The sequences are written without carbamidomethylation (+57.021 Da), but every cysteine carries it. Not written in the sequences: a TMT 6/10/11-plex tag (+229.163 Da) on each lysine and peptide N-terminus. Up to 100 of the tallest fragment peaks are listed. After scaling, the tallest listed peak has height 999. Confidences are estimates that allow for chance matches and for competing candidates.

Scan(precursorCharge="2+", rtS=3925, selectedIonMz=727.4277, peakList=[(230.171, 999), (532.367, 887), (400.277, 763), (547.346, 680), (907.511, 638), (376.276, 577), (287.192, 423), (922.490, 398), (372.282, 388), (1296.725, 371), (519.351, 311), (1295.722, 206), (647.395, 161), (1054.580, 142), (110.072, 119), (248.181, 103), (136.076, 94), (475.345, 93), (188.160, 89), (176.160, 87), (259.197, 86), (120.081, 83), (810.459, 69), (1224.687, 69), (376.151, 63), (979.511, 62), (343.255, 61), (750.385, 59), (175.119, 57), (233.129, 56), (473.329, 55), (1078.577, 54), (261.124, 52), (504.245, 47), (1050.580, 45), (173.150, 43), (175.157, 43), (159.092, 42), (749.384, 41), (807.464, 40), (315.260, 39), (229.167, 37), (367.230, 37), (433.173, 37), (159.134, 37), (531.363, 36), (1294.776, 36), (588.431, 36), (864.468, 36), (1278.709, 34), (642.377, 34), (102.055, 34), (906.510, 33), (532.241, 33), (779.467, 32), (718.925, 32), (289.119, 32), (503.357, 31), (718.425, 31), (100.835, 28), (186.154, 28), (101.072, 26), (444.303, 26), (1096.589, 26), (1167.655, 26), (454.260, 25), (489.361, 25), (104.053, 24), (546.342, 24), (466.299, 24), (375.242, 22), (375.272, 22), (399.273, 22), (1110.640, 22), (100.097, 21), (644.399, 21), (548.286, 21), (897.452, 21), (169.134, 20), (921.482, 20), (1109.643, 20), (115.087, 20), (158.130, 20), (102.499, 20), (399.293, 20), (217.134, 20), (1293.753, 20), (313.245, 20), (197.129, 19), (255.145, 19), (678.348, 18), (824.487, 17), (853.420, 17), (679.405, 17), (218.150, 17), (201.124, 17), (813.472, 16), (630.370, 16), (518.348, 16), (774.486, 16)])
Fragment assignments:
mz,ion
376.276,y1 +K
475.345,y2 +V
532.367,y3 +G
647.395,y4 +D
810.459,y5 +Y
907.511,y6 +P
454.260,y6++
1054.580,y7 +F
1167.655,y8 +L
287.192,b1 +G
400.277,b2 +L
547.346,b3 +F
644.399,b4 +P
807.464,b5 +Y
922.490,b6 +D
979.511,b7 +G
1078.577,b8 +V
630.370,y4-NH3
259.197,a1
372.282,a2
519.351,a3
779.467,a5
1050.580,a8
718.425,precursor-H2O++
233.129,int. PY-CO
261.124,int. PY
376.151,int. PYD
433.173,int. PYDG
532.241,int. PYDGV
120.081,immonium F
136.076,immonium Y
230.171,intact tag
718.925,precursor-H2O++ iso1
Assignment: GLFPYDGVK
Certainty: 99%
Modified residues: only the fixed ones
Chemical formula: C64[13C]8H110N12[15N]2O17
Theoretical neutral mass: 1452.8382 Da
Precursor mass error: +1.8 ppm
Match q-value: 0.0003
Protein match: Glycogen debranching enzyme (AGL, A0A669CAN1)
Protein's organism: Oreochromis niloticus

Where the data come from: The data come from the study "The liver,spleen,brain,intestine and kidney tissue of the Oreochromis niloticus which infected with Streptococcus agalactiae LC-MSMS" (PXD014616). The biological material was derived from Oreochromis niloticus niloticus. Conditions of this sample: fraction: 5. The proteins had been digested by trypsin. The spectra come from Q Exactive, and fragmentation was by HCD.